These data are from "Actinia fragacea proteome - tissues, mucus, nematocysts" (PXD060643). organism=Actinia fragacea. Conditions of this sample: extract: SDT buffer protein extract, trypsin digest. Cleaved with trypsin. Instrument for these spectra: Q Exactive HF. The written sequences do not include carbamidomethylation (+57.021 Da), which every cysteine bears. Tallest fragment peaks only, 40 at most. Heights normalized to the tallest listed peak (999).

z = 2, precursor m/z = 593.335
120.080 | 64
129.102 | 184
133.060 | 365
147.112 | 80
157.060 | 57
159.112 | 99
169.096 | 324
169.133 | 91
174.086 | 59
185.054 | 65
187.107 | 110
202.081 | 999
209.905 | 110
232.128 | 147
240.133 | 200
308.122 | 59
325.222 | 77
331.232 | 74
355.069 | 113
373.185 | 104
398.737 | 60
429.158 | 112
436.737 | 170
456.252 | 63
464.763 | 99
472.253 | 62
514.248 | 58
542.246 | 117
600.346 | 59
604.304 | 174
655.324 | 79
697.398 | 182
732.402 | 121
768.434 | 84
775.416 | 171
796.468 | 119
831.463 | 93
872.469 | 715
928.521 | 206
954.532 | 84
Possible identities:
1. VSAPVKPFQVN 99%
PTMs: none
Matched intensity: 41%
Cleavages seen: 7 of 10
Peptide ends: one end was not made by the enzyme
Matched peaks: 120.080 [imm. F], 133.060 [y1], 159.112 [a2], 169.096 [b2-H2O], 187.107 [b2], 232.128 [y2], 240.133 [b3-H2O], 325.222 [int. PVK], 373.185 [int. PFQ], 456.252 [y8-NH3++], 464.763 [y8++], 472.253 [int. PFQV], 604.304 [y5], 697.398 [int. PVKPFQ], 732.402 [y6], 831.463 [y7], 928.521 [y8], 954.532 [b9]